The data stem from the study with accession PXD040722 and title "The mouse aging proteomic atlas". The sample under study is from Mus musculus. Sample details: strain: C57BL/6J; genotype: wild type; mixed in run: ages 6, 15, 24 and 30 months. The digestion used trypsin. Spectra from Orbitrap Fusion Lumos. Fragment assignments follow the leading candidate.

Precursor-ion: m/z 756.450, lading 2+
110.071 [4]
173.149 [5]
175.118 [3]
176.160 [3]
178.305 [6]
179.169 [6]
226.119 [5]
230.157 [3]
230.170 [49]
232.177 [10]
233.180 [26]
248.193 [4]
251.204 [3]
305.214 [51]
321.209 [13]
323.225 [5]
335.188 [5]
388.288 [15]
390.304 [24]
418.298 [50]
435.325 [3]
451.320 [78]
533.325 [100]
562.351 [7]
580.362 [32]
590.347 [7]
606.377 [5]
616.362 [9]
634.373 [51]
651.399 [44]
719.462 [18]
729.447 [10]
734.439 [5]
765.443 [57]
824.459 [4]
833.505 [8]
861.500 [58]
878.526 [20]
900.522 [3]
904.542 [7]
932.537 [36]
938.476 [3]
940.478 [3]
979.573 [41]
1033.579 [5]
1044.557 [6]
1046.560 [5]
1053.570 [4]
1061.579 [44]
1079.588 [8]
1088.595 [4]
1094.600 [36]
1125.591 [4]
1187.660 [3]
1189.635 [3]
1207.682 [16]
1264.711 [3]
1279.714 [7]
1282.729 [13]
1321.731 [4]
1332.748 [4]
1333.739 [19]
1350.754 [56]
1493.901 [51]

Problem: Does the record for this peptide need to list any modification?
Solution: Yes, a TMTpro tag on the N-terminus and a TMTpro tag on K8.

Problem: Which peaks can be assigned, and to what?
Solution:
m/z 451.320: y1
m/z 580.362: y2
m/z 651.399: y3
m/z 765.443: y4
m/z 878.526: y5
m/z 979.573: y6
m/z 1094.600: y7
m/z 418.298: b1
m/z 533.325: b2
m/z 634.373: b3
m/z 861.500: b5
m/z 932.537: b6
m/z 1061.579: b7
m/z 562.351: y2-H2O
m/z 616.362: b3-H2O
m/z 729.447: b4-H2O
m/z 1044.557: b7-NH3
m/z 390.304: a1
m/z 606.377: a3
m/z 833.505: a5
m/z 904.542: a6
m/z 1033.579: a7
m/z 305.214: whole tag

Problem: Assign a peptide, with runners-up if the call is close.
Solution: (tmtpro)-LDTLNAEK(tmtpro)
Match confidence: 99%

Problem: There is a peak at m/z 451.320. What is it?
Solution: The ion y1 accounts for m/z 451.320: the last residue (K), charge 1+.

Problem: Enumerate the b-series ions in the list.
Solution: b1, b2, b3, b5, b6 and b7.

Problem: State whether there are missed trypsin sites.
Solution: None were missed.